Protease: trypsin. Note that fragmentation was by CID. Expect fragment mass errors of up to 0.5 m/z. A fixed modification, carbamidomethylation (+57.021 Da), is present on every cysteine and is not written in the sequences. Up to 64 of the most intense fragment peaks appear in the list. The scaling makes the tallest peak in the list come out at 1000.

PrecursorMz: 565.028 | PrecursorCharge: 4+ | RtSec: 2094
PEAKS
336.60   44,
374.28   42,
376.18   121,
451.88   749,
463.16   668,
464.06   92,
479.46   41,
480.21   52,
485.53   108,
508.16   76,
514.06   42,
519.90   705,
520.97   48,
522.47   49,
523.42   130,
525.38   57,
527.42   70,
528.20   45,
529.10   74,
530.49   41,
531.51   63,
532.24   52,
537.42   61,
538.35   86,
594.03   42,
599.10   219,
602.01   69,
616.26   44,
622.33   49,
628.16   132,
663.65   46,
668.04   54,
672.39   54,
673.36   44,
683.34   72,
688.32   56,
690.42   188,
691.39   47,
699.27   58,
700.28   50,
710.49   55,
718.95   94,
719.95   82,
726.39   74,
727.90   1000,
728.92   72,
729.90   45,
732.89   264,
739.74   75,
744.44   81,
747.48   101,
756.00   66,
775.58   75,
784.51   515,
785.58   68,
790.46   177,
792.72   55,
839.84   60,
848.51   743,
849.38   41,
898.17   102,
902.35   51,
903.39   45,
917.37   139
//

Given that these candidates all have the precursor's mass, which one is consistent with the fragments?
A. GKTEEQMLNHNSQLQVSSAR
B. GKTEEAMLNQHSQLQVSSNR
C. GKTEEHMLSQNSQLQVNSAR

B, sequence GKTEEAMLNQHSQLQVSSNR.

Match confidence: firm, 99%
Fragment ions:
ion	m/z
y3	376.18
y4	463.16
y4 isotope	464.06
b14+++	523.42
b16+++ or b6-NH3	599.10
b6	616.26
b17+++	628.16
y6-H2O	672.39
y6	690.42
y6 isotope	691.39
b13-H2O++	718.95
b13++	727.90
y13++	756.00
b14++	784.51
b15++	848.51
b16++	898.17